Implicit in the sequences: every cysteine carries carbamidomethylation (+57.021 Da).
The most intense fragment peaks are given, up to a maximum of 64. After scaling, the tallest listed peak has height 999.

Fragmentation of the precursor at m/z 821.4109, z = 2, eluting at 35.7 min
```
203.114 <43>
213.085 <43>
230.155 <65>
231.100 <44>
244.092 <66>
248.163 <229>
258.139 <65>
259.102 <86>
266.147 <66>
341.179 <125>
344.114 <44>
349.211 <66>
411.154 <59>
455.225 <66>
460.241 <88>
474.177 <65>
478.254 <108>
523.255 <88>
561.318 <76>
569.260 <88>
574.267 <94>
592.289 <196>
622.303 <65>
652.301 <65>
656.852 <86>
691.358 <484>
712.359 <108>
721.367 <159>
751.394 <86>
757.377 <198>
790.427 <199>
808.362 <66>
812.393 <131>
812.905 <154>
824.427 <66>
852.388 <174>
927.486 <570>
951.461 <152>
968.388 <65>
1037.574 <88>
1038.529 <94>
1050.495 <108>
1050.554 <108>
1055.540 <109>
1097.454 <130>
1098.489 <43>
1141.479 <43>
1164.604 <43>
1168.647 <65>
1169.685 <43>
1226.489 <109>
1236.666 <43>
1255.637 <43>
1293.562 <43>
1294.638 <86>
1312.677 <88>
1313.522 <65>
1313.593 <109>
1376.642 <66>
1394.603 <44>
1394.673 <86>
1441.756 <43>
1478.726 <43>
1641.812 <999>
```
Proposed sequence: AEEGSLQHVVNETTK - high
Theoretical neutral mass: 1640.8006 Da
Explained intensity: 65%
Bond coverage: 11 of 14
Precursor neutral mass: 1640.807 Da
Residues the ladder does not order: A1-E2, G4-S5, T14-K15
Assigned peaks:
  231.100 internal ET
  244.092 internal NE
  248.163 y2
  349.211 y3
  460.241 y4-H2O
  474.177 b5
  478.254 y4
  569.260 b6-H2O
  574.267 b11-NH3 2+
  592.289 y5
  656.852 y12 2+
  691.358 y6
  712.359 y13-H2O 2+
  721.367 y13 2+
  790.427 y7
  812.393 p-H2O 2+
  812.905 p-NH3 2+
  852.388 b8
  927.486 y8
  951.461 b9
  1038.529 y9-NH3
  1055.540 y9
  1168.647 y10
  1312.677 y12
  1376.642 b13-H2O
  1394.673 b13
  1441.756 y13
  1641.812 p

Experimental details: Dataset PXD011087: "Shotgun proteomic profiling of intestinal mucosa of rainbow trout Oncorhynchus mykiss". Taxon: Oncorhynchus mykiss. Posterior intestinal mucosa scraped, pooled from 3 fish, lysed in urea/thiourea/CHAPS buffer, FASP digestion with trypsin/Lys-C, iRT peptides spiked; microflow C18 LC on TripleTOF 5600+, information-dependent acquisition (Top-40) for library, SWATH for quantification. Sample conditions: material: posterior intestinal mucosa; treatment: Yersinia ruckeri biotype 2 (A7959-11) bath exposure; time: 3 days post exposure; extract: FASP tryptic digest. The sample was digested using trypsin. The instrument used was TripleTOF 5600.